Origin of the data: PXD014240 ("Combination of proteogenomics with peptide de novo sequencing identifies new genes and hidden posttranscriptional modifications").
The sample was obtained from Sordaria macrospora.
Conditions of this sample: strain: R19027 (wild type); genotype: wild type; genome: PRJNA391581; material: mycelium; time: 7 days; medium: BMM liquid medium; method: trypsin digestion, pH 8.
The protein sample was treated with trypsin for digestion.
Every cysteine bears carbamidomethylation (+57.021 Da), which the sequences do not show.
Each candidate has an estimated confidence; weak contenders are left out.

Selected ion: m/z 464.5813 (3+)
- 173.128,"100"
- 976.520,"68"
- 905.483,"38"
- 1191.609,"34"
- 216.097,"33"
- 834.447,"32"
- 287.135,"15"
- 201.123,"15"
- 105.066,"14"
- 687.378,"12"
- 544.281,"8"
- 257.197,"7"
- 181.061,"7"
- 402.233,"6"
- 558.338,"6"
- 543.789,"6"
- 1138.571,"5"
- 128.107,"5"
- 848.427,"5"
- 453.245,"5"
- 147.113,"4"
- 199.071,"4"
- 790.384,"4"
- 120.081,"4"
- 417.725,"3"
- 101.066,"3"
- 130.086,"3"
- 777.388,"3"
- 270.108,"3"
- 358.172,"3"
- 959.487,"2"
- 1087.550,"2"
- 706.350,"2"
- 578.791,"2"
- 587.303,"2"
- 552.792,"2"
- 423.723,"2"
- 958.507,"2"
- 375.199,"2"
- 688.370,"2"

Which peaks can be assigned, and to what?
y1 147.113; y4 402.233; y5 558.338; y6 687.378; y7 834.447; y7 2+ 417.725; y8 905.483; y8 2+ 453.245; y9 976.520; y10 2+ 552.792; y11 1191.609; b2 201.123; b10 1087.550; b10 2+ 544.281; y1-NH3 130.086; y9-H2O 958.507; y9-NH3 959.487; y10-H2O 2+ 543.789; y11-H2O 2+ 587.303; a2 173.128; SQ internal 216.097; SQA internal 287.135; SQAA internal 358.172; immonium F 120.081

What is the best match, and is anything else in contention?
TVSQAAFERPGTK (confidence 99%)

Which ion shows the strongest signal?
m/z 173.128: a2, the first 2 residues (TV), charge 1+, minus CO.

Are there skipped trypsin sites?
None present.

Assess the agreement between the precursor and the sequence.
m/z calculated: 464.5808. Resulting error: +1.1 ppm.